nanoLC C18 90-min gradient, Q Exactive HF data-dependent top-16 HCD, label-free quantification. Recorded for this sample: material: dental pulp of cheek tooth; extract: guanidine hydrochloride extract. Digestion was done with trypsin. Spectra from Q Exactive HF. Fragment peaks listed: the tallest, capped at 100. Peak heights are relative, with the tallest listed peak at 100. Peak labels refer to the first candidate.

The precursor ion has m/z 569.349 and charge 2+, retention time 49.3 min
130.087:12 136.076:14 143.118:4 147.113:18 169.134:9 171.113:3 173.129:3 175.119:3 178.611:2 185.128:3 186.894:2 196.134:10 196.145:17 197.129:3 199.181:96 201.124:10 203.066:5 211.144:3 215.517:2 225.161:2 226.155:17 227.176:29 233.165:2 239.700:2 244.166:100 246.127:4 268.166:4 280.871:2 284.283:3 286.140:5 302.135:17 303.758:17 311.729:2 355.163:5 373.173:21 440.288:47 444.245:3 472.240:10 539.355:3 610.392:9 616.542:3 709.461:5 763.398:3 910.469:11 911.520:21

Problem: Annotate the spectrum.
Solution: 130.087: y1-17, 143.118: int. VA-28, 147.113: y1, 169.134: int. VP-28, 171.113: int. VA, 173.129: int. LS-28, 197.129: int. VP, 199.181: a2, 201.124: int. LS, 203.066: int. SD, 226.155: y2-18, 227.176: b2, 244.166: y2, 268.166: int. AVP, 286.140: int. DVA, 302.135: int. SDV, 373.173: int. SDVA, 440.288: y4, 539.355: y5, 610.392: y6, 709.461: y7, 911.520: y9

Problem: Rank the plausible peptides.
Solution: LLSDVAVPVPK
How sure: 99%
Competing matches: n/a

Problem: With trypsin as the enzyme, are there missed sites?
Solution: The peptide contains none.

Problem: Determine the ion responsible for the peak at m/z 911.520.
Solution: mz=911.520; ion=y9; description=the last 9 residues (SDVAVPVPK), charge 1+

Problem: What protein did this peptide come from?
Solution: Quinone oxidoreductase (CRYZ, F6WB51), residues 24 to 34.

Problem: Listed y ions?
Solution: y1, y2, y4, y5, y6, y7 and y9.